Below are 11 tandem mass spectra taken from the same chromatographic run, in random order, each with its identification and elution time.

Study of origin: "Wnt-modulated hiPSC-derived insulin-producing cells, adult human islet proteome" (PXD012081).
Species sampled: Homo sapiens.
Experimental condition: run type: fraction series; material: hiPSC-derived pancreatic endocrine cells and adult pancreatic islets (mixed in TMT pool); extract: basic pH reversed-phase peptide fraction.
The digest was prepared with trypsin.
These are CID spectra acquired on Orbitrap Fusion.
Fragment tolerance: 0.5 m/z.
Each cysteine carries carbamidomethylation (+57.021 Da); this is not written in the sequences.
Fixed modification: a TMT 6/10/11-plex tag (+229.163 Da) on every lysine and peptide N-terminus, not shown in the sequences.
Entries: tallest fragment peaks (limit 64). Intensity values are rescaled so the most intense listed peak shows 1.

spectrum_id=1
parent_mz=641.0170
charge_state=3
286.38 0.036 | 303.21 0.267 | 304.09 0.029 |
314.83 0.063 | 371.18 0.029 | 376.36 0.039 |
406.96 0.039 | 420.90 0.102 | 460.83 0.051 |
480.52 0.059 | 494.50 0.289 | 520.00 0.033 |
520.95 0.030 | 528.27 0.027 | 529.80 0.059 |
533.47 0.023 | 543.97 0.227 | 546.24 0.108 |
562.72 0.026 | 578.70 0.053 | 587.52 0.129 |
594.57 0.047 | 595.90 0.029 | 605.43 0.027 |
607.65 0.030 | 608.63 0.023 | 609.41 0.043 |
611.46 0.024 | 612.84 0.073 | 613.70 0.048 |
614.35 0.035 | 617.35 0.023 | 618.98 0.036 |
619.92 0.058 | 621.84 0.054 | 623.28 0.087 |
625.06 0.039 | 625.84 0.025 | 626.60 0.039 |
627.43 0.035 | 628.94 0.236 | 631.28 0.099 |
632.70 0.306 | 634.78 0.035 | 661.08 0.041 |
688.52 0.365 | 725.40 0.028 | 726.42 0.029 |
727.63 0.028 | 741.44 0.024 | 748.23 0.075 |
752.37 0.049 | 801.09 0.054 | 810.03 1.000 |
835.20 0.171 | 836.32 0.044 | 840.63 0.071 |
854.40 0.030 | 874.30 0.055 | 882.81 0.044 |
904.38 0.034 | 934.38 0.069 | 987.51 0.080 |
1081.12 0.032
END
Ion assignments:
y2 +QR: 303.21
y4 +QD: 546.24
y6 +SD: 748.23
y7 +S: 835.20
y8 +V: 934.38
b4: 741.44
b5 +V: 840.63
b5^2+: 420.90
b6 +F: 987.51
b6^2+: 494.50
b7^2+ +V: 543.97
b8^2+ +S: 587.52
b9^2+ +S: 631.28
b10^2+ +D: 688.52
b12^2+ +QD: 810.03
y7 iso1: 836.32
Suggested sequence: RLEIVFVSSDQDQR (confidence 0.99)
RT: 79.7 min

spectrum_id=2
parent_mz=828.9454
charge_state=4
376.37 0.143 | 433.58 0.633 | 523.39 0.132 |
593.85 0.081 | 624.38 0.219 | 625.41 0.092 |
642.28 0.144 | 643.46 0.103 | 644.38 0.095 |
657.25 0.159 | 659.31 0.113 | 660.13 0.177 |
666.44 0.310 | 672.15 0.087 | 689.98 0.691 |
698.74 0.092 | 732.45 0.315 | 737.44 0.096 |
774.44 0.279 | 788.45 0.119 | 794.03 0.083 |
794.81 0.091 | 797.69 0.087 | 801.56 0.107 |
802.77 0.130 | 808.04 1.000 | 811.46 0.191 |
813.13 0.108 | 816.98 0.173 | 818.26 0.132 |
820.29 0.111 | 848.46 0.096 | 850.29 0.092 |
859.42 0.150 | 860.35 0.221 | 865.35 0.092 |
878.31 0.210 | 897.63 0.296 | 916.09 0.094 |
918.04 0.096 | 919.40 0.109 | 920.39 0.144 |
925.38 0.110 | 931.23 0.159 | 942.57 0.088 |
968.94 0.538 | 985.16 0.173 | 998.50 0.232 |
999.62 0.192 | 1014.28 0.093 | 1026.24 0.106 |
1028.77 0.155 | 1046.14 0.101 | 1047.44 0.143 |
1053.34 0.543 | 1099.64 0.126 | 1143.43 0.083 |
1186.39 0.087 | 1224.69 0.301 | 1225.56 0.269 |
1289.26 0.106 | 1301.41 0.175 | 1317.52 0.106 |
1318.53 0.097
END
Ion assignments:
y1 +K: 376.37
y2 +F: 523.39
y3 +T: 624.38
y4 +L: 737.44
y11^2+: 918.04
y12^2+ +T: 968.94
y13^2+ +D: 1026.24
y14^2+ +F: 1099.64
y15^2+ +S: 1143.43
b12^2+: 820.29
b13^2+ +K: 998.50
b13^3+: 666.44
b14^2+ +P: 1047.44
b5-H2O: 732.45
b6^2+ or y5^2+: 433.58
y16^3+ or b17^3+: 816.98
b6-NH3 or y5-NH3: 848.46
y5 or b6: 865.35
y16^2+ or b17^2+: 1224.69
y3 iso1: 625.41
Suggested sequence: RPPGLDYSFDTCKPPEEQLTFK (confidence 0.99)
RT: 130.6 min

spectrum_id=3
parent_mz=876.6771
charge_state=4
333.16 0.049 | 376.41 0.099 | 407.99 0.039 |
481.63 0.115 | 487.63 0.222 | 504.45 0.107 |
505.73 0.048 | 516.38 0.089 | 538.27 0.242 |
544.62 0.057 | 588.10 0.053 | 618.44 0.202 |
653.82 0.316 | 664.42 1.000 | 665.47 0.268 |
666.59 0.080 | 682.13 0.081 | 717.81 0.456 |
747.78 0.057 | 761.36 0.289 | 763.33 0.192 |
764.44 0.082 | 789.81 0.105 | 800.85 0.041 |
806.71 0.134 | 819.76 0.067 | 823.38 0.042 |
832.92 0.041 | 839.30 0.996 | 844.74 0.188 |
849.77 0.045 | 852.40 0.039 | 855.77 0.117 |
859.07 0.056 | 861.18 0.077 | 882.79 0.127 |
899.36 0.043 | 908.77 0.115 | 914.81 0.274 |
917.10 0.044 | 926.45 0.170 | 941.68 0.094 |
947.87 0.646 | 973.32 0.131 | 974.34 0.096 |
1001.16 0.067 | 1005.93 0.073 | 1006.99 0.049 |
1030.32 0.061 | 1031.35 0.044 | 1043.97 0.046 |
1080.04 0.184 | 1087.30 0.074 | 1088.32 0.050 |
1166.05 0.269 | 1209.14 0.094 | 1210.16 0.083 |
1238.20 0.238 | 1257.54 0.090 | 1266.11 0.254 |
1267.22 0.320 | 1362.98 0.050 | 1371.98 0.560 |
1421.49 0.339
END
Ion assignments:
y1 +K: 376.41
y2 +Q: 504.45
y3 +C: 664.42
y4 +V: 763.33
y6 +PL: 973.32
y7 +G: 1030.32
y15^2+: 914.81
b6^2+: 481.63
b7^2+ +I: 538.27
b9^2+ +CA: 653.82
b10^2+ +G: 682.13
b11^2+ +A: 717.81
b12^2+ +S: 761.36
b13^2+ +G: 789.81
b14^2+ +V: 839.30
b15^2+ +S: 882.79
b16^2+ +S: 926.45
b17^2+ +C: 1005.93
b21^2+: 1209.14
b23^2+ +GG: 1266.11
b16-H2O^2+: 917.10
b23-NH3^2+ or b23-H2O^2+: 1257.54
y3 iso1: 665.47
y4 iso1: 764.44
y6 iso1: 974.34
y7 iso1: 1031.35
Suggested sequence: RITDVM(+15.99)ICAGASGVSSCM(+15.99)GDSGGPLVCQK (confidence 0.99)
RT: 99.1 min

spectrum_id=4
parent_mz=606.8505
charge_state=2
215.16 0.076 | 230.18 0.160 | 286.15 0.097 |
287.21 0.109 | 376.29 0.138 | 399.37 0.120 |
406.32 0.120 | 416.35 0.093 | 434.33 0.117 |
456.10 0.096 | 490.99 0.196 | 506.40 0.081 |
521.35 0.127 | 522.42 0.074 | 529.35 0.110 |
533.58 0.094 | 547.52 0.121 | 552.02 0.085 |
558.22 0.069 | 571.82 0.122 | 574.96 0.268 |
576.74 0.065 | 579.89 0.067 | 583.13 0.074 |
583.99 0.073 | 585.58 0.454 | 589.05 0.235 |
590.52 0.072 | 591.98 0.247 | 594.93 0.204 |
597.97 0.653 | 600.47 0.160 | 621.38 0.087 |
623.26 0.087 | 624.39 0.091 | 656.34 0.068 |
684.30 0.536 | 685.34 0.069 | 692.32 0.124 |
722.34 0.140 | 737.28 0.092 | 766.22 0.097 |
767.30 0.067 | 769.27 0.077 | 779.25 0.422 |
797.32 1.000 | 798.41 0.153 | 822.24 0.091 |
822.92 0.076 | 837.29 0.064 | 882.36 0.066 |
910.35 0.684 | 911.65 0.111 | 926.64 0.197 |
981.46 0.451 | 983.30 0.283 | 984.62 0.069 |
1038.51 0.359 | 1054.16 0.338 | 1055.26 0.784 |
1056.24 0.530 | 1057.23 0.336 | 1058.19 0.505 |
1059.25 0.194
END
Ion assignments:
y5: 529.35
y6 +Y: 692.32
y7 +S: 779.25
b1 +G: 287.21
b4 +FSY: 684.30
b5 +L: 797.32
b6 +L: 910.35
b7 +A: 981.46
b8 +G: 1038.51
y2-NH3: 215.16
y3-NH3: 286.15
a2: 406.32
a4: 656.34
a5: 769.27
a6: 882.36
precursor-H2O^2+: 597.97
b4 iso1: 685.34
b5 iso1: 798.41
Suggested sequence: GFSYLLAGR (confidence 0.99)
RT: 91.3 min

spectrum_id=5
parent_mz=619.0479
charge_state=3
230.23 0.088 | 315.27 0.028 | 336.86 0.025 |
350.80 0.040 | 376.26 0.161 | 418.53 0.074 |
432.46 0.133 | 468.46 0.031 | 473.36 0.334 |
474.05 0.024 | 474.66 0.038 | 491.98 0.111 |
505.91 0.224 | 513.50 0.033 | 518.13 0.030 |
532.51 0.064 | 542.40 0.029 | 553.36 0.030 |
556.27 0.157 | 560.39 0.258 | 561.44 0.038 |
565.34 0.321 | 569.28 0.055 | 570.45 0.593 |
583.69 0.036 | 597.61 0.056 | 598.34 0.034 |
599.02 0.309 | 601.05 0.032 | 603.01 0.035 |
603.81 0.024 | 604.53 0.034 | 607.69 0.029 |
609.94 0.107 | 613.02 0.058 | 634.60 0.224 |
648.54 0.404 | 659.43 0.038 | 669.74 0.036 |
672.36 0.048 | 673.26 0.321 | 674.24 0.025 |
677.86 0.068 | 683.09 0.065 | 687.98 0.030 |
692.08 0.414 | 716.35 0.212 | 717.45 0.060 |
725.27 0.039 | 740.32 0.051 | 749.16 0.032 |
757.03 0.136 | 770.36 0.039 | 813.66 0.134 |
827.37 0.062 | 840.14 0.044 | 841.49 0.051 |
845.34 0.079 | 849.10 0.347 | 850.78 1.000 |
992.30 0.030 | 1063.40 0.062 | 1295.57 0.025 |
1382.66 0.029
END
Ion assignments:
y1 +K: 376.26
y2 +P: 473.36
y3 +S: 560.39
y4 +V: 659.43
y5 +G: 716.35
y6 +E: 845.34
y9^2+ +KYF: 757.03
b3^2+ +IKY: 432.46
b4^2+ +F: 505.91
b5^2+ +E: 570.45
b6^2+ +G: 599.02
b7^2+ +V: 648.54
b8 +S: 1382.66
b8^2+: 692.08
b9^2+ +P: 740.32
y3-H2O: 542.40
y8-H2O^2+: 569.28
a1: 315.27
y5 iso1: 717.45
Suggested sequence: IKYFEGVSPK (confidence 0.99)
RT: 88.6 min

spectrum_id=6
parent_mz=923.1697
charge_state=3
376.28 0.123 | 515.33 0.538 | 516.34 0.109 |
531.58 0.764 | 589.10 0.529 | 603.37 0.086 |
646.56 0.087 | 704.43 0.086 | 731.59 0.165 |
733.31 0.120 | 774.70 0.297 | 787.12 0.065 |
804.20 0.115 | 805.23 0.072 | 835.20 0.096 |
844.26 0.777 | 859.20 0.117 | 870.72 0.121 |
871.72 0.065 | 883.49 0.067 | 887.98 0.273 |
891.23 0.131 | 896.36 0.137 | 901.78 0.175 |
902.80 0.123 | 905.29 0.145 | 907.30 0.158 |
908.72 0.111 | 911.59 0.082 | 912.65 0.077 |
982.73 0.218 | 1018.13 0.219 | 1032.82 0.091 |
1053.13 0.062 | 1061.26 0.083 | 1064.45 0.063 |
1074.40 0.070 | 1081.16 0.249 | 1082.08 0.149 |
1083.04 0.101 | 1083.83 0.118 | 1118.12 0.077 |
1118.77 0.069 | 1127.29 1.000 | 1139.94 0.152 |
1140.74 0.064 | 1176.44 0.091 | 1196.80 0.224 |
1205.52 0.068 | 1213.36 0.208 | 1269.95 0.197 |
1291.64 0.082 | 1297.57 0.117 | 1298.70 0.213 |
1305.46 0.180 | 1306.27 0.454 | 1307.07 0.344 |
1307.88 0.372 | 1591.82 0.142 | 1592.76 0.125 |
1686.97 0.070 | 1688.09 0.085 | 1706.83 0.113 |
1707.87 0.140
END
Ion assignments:
y1 +K: 376.28
y3 +NI: 603.37
y4 +T: 704.43
y5^2+ +K: 531.58
y6^2+ +D: 589.10
y7 +D: 1291.64
y7^2+: 646.56
y9^2+ +GL: 731.59
y11 +PQ: 1686.97
y11^2+: 844.26
y13^2+ +NY: 982.73
y14^2+ +A: 1018.13
y15^2+ +M: 1083.83
y16^2+ +S: 1127.29
y18^2+ +GD: 1213.36
b3 +LGD: 515.33
b5 +SM: 733.31
b13: 1591.82
b14 +D: 1706.83
b15^2+ +K: 1032.82
b17^2+ +TN: 1139.94
b18^2+ +I: 1196.80
y11-H2O^2+: 835.20
y16-H2O^2+: 1118.12
b8-NH3: 1064.45
b3 iso1: 516.34
b13 iso1: 1592.76
y11 iso1: 1688.09
b14 iso1: 1707.87
Suggested sequence: LGDSMANYPQGLDDKTNIK (confidence 0.99)
RT: 108.5 min

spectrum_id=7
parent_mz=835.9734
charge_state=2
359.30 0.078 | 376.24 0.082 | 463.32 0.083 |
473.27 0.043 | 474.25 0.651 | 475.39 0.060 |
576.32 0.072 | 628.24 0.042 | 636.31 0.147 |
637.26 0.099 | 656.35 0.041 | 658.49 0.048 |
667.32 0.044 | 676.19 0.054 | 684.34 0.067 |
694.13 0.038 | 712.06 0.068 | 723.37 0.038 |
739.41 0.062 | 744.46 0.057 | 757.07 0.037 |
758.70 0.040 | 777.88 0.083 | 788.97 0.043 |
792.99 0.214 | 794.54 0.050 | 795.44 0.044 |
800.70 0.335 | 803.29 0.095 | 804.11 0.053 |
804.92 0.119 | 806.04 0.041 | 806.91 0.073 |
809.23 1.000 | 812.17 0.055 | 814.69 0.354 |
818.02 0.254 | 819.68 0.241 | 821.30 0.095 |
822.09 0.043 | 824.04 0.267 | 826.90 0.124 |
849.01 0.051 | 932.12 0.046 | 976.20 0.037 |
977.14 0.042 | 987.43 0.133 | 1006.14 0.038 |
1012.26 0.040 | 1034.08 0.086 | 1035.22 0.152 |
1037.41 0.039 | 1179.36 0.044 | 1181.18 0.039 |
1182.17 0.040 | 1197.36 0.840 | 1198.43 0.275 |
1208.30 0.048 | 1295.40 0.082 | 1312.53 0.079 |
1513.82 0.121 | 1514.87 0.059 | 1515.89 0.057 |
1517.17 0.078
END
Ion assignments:
y1 +K: 376.24
y2 +S: 463.32
y3 +L: 576.32
y4 +Y: 739.41
y6 +FT: 987.43
y8 +PI: 1197.36
y9 +D: 1312.53
b2 +ED: 474.25
b4 +PI: 684.34
b9: 1295.40
a4: 656.35
a5: 803.29
precursor-H2O^2+: 826.90
b2 iso1: 475.39
y8 iso1: 1198.43
Suggested sequence: EDPIFTYLSK (confidence 0.99)
RT: 140.2 min

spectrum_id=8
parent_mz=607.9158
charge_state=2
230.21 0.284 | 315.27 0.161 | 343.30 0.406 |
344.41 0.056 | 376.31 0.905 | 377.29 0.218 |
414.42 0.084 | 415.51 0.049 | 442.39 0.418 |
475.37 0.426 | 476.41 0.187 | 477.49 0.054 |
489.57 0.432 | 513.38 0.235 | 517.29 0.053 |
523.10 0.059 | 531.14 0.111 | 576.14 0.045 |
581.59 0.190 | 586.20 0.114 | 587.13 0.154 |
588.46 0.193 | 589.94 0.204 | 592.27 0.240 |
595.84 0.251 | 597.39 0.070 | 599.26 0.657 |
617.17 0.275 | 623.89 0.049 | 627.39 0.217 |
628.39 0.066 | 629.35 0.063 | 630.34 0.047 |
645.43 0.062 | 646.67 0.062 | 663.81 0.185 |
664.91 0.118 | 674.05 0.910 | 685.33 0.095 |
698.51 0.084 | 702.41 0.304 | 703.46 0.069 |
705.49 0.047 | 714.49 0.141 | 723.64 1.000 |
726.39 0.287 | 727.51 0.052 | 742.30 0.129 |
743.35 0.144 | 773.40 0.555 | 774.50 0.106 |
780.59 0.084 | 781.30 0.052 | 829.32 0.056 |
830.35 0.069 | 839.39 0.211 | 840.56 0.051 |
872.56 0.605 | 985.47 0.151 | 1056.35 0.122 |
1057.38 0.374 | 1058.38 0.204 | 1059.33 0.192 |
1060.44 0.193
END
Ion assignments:
y1 +K: 376.31
y2 +L: 489.57
y3 +V: 588.46
y4 +N: 702.41
y5 +A: 773.40
y6 +V: 872.56
b1 +L: 343.30
b2 +V: 442.39
b3 +A: 513.38
b4 +N: 627.39
b5 +V: 726.39
b6 +L: 839.39
a1: 315.27
a2: 414.42
precursor-H2O^2+: 599.26
y1 iso1: 377.29
b4 iso1: 628.39
y4 iso1: 703.46
b5 iso1: 727.51
y5 iso1: 774.50
b6 iso1: 840.56
Suggested sequence: LVANVLK (confidence 0.99)
RT: 89.4 min

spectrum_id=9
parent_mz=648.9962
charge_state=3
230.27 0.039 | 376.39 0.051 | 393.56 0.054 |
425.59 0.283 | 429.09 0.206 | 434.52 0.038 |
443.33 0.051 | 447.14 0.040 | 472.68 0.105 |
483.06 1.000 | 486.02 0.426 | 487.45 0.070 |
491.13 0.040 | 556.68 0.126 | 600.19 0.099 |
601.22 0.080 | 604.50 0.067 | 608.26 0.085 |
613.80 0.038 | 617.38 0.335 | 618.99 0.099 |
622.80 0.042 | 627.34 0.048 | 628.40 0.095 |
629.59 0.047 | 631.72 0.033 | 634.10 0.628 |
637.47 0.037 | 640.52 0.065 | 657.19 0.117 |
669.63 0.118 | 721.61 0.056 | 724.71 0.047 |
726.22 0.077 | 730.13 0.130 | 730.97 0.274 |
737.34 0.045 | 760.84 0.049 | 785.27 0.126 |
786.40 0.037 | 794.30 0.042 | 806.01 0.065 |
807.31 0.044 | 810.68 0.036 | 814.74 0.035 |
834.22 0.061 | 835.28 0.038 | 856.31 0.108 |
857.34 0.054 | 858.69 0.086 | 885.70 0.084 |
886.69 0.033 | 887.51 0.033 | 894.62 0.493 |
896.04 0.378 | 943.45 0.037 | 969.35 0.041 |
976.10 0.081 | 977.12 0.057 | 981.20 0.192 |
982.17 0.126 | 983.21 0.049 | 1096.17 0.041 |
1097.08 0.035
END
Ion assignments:
y4: 608.26
y5 +E: 737.34
y6 +P: 834.22
y7 +F: 981.20
y7^2+: 491.13
y10^2+ +KDD: 785.27
b3^2+ +FKD: 425.59
b4^2+ +D: 483.06
b5^2+ +F: 556.68
b7^2+ +PE: 669.63
b9^2+ +LC: 806.01
b10^2+ +C: 885.70
y6 iso1: 835.28
y7 iso1: 982.17
Suggested sequence: FKDDFPELCCR (confidence 0.99)
RT: 90.2 min

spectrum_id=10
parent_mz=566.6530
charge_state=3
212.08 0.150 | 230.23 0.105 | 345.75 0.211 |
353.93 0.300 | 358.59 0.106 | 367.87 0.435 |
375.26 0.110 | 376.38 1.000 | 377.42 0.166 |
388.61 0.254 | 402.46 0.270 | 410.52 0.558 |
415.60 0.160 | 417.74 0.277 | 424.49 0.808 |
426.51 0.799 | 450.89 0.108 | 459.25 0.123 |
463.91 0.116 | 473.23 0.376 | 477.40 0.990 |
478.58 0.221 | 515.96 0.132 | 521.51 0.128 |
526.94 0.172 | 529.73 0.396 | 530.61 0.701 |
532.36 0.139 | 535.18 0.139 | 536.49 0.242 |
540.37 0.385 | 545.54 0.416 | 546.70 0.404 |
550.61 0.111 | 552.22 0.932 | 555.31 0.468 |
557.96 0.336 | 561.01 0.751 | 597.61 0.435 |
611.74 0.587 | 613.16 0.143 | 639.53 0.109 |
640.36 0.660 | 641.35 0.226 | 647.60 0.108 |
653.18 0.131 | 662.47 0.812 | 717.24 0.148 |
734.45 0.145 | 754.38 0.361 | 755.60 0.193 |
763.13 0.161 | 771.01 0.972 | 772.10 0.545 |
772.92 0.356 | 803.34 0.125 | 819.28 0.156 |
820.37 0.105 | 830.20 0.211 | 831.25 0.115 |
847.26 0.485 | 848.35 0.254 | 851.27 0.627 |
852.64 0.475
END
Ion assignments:
y1 +K: 376.38
y2 +T: 477.40
y3 +Y: 640.36
y4 +N: 754.38
y5 +P: 851.27
y5^2+: 426.51
y8^2+ +CTL: 613.16
b2 +RS: 473.23
b4 +CT: 734.45
b4^2+: 367.87
b5^2+ +L: 424.49
b7^2+ +PN: 529.73
b8^2+ +Y: 611.74
y2-H2O: 459.25
b4-NH3: 717.24
b6-H2O^2+: 463.91
y1 iso1: 377.42
y2 iso1: 478.58
y3 iso1: 641.35
Suggested sequence: RSCTLPNYTK (confidence 0.99)
RT: 27.5 min

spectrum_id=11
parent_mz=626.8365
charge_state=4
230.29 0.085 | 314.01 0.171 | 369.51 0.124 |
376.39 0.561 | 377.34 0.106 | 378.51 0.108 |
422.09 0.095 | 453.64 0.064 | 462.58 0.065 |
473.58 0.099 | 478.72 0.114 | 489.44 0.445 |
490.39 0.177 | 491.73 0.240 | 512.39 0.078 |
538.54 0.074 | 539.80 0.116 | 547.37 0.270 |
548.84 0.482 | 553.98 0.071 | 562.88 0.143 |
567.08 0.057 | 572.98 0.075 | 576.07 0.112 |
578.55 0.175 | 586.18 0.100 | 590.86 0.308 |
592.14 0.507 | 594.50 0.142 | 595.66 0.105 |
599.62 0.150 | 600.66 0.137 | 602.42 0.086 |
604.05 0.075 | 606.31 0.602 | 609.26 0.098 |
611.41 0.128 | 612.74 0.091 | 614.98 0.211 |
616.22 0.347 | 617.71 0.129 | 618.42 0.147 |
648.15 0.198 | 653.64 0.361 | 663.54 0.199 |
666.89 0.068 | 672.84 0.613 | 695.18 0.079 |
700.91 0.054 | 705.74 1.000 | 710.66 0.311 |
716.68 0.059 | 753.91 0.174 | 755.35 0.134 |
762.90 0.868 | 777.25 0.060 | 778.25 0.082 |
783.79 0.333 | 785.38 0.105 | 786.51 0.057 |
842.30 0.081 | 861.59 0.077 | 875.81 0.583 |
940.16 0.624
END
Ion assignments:
y1 +K: 376.39
y2 +L: 489.44
y3^2+ +H: 314.01
y4^2+ +E: 378.51
y8^2+: 606.31
y12^3+: 653.64
b3 +DSD: 547.37
b6^2+ +YLK: 590.86
b7^2+ +N: 648.15
b8^2+ +D: 705.74
b11^2+ +NPE: 875.81
b12^2+ +E: 940.16
b13^3+ +H: 672.84
b14^3+ or b4: 710.66
y1 iso1: 377.34
y2 iso1: 490.39
Suggested sequence: DSDYLKNDNPEEHLK (confidence 0.99)
RT: 51.3 min